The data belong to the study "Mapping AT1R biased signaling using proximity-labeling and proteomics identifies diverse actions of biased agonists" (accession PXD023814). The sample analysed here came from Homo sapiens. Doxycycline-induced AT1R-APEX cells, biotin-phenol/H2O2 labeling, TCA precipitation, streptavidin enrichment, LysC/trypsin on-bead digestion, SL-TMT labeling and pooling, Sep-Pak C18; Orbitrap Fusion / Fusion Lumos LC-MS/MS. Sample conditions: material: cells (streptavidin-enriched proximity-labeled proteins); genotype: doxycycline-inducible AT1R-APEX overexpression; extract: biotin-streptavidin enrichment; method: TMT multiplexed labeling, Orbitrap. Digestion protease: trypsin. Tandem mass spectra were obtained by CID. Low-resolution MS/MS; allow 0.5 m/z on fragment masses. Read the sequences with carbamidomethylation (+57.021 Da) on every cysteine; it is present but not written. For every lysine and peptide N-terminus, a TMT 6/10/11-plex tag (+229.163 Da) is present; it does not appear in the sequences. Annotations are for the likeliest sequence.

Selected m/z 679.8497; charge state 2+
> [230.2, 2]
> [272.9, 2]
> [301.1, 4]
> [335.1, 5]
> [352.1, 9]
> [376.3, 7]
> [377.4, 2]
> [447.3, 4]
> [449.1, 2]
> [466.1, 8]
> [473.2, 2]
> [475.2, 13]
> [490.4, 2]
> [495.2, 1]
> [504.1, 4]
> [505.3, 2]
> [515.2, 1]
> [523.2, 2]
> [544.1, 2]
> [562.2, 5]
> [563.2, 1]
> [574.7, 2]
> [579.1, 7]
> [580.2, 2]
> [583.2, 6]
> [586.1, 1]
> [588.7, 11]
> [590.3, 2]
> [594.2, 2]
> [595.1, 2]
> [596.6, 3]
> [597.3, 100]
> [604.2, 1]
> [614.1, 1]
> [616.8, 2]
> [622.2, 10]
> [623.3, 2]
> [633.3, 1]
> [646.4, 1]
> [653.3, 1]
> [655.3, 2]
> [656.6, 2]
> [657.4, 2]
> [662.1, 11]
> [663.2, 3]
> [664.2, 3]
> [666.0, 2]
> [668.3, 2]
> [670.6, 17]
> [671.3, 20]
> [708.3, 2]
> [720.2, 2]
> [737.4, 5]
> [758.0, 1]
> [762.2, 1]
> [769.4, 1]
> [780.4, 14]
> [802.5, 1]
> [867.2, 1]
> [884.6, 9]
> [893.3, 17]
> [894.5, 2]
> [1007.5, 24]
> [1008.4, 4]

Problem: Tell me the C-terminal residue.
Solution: Residue: phenylalanine (F).

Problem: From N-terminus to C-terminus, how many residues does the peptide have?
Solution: Residue count: 10.

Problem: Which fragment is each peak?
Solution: 335.1 = y2-NH3 | 352.1 = y2 | 376.3 = a2 | 447.3 = a3 | 449.1 = y3-NH3 | 466.1 = y3 | 475.2 = b3 | 562.2 = y4-NH3 | 563.2 = y4-NH3 13C | 579.1 = y4 | 580.2 = y4 13C | 622.2 = b4 | 623.3 = b4 13C | 670.6 = precursor-H2O²⁺ | 737.4 = y6 | 780.4 = b6 | 884.6 = y7 | 893.3 = b7 | 894.5 = b7 13C | 1007.5 = b8 | 1008.4 = b8 13C

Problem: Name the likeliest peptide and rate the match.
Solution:
* SSAFGTLNWF: 98%

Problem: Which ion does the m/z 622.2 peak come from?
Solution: m/z 622.2 corresponds to b4, i.e. the first 4 residues (SSAF), charge 1+.

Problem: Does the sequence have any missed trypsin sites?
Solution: None.